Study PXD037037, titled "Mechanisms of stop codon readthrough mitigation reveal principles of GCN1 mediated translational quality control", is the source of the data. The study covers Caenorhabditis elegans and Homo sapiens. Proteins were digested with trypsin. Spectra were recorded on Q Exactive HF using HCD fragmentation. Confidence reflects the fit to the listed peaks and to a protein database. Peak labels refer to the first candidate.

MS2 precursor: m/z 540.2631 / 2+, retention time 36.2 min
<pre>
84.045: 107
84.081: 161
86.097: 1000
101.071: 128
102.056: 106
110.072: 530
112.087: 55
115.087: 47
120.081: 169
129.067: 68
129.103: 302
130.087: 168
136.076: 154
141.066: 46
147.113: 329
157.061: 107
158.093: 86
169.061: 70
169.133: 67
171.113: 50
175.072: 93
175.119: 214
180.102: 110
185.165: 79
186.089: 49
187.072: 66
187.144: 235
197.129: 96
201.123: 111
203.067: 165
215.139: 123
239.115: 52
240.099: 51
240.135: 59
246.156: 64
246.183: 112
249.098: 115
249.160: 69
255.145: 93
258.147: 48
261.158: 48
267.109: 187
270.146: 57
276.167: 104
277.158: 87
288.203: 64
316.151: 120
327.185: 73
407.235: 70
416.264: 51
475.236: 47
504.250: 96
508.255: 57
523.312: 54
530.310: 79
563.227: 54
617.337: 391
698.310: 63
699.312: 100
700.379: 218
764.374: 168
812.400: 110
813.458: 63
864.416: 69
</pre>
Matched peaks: 288.203 y2 +RI; 416.264 y3 +Q; 530.310 y4 +N; 617.337 y5 +S; 764.374 y6 +M[Oxidation]; 203.067 b2 +SD; 316.151 b3 +L; 700.379 y6-CH4SO; 813.458 y7-CH4SO; 175.072 a2; 84.045 imm Q-NH3; 86.097 imm L/I; 101.071 imm Q; 112.087 imm R-NH3
Suggested sequence: SDLM[Oxidation]SNQRI
Chance of being right: 0.99
PTMs: oxidation on M4 | Molecular formula: C42H74N14O17S | Calculated monoisotopic mass: 1078.5077 Da | Intensity explained: 33% | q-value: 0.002 | Precursor neutral mass: 1078.512 Da